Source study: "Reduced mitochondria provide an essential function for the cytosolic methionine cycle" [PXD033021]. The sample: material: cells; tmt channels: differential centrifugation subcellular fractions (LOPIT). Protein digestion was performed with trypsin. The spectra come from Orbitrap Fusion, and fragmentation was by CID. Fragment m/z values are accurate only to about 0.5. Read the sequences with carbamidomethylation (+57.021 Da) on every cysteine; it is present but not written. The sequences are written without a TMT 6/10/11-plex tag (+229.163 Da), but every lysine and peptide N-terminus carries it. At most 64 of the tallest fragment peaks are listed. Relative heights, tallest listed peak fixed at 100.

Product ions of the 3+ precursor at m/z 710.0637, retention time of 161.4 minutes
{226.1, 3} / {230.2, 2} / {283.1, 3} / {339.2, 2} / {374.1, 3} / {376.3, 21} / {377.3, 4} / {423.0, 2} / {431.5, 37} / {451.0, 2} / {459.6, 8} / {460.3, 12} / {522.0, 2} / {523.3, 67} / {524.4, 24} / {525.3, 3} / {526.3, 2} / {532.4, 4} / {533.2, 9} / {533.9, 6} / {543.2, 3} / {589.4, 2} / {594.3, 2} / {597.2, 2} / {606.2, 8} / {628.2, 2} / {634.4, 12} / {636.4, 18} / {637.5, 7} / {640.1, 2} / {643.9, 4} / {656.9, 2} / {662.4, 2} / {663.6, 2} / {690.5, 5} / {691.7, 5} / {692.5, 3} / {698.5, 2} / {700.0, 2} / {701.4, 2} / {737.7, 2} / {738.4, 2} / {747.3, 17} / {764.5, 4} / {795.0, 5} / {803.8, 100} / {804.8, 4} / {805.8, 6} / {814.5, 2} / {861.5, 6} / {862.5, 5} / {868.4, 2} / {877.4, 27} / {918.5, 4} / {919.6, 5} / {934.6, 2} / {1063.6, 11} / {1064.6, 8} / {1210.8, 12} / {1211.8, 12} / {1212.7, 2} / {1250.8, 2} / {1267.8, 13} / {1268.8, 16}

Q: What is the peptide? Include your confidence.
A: LFSIDEEFGPQLFK
Assignment confidence: 0.99

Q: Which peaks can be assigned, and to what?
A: 376.3 is y1 | 377.3 is y1 isotope | 431.5 is y5++ | 523.3 is y2 | 524.4 is y2 isotope | 532.4 is b7++ | 533.2 is y7++ | 606.2 is b8++ | 634.4 is b9++ | 636.4 is y3 | 637.5 is y3 isotope | 690.5 is b4 | 747.3 is b11++ | 764.5 is y4 | 803.8 is b12++ | 861.5 is y5 | 877.4 is b13++ | 918.5 is y6 | 934.6 is b6 | 1063.6 is b7 | 1064.6 is b7 isotope | 1210.8 is b8 | 1267.8 is b9

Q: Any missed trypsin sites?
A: None.

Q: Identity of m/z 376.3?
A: The ion at m/z 376.3 is y1, corresponding to the last residue (K), charge 1+.

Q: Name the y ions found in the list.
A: y1, y2, y3, y4, y5, y6 and y7.

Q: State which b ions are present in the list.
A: b4, b6, b7, b8, b9, b11, b12 and b13.